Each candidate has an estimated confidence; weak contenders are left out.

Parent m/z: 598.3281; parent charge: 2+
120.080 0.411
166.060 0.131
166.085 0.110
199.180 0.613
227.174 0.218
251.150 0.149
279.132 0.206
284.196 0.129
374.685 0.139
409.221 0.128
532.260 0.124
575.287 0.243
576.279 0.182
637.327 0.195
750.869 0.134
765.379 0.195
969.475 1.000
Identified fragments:
y3 +SFR	409.221
y5 +ID	637.327
y6 +Q	765.379
y8 +GF	969.475
b2 +LL	227.174
b3 +G	284.196
y6-NH3++	374.685
a2	199.180
F immonium	120.080
Proposed sequence: LLGFQIDSFR
Probability correct: 0.99
Runners-up: nothing close
Modified residues: none
Error: +1.6 ppm
Protein: Sorting nexin-17 homolog (snx-17, Q19532)
Protein positions: 169-178
Organism: Caenorhabditis elegans
Neutral mass: 1194.642 Da
Order not fixed by the main ion series: I6-D7, S8-R10

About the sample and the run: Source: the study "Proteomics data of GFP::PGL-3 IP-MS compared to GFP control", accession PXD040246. The specimen is from Caenorhabditis elegans. Sample details: material: embryos; treatment: heat stress (26 °C); extract: GFP-Trap immunoprecipitation. Peptides were generated by digestion with trypsin. Acquisition: HCD on Orbitrap Exploris 480.